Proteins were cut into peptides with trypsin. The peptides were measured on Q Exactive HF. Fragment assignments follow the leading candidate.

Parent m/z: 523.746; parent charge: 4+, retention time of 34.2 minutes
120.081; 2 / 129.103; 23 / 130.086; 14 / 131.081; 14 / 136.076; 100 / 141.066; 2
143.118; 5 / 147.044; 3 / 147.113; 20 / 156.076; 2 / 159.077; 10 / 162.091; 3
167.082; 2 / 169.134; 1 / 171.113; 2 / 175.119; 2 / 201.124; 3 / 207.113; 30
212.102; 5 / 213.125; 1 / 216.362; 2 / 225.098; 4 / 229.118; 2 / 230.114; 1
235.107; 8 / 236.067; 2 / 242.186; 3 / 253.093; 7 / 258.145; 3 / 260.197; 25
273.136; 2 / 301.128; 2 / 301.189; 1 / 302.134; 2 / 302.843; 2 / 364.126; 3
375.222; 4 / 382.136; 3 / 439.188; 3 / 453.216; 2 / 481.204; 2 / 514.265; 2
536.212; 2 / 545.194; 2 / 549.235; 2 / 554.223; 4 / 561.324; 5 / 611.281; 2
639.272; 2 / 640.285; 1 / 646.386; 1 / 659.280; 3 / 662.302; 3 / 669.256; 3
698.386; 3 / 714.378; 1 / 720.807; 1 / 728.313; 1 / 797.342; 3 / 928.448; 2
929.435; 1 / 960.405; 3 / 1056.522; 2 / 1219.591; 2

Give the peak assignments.
129.103 = y1-H2O | 130.086 = y1-NH3 | 131.081 = AS-CO internal | 136.076 = immonium Y | 141.066 = AS-H2O internal | 143.118 = AV-CO internal | 147.113 = y1 | 159.077 = AS internal | 171.113 = AV internal | 201.124 = VE-CO internal | 207.113 = a2 | 212.102 = ASA-H2O internal | 225.098 = HS internal | 229.118 = VE internal | 230.114 = ASA internal | 235.107 = b2 | 242.186 = y2-H2O | 253.093 = DH internal | 258.145 = SAV internal | 260.197 = y2 | 273.136 = HY-CO internal | 301.128 = HY internal | 302.134 = SVD internal | 364.126 = EDH-H2O internal | 375.222 = y3 | 382.136 = EDH internal | 481.204 = VEDH internal | 561.324 = y5 | 640.285 = b11 2+ | 698.386 = y6 | 928.448 = y8 | 929.435 = y16 2+ | 1056.522 = y9 | 1219.591 = y10

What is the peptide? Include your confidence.
  YASAVEDHYKDDHSVDIK - almost certain

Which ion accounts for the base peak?
What appears at m/z 136.076 is immonium Y, namely the immonium ion of tyrosine.

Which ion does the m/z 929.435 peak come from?
What appears at m/z 929.435 is y16 2+, namely the last 16 residues (SAVEDHYKDDHSVDIK), charge 2+.

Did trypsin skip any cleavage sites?
The sequence shows 1: after K10.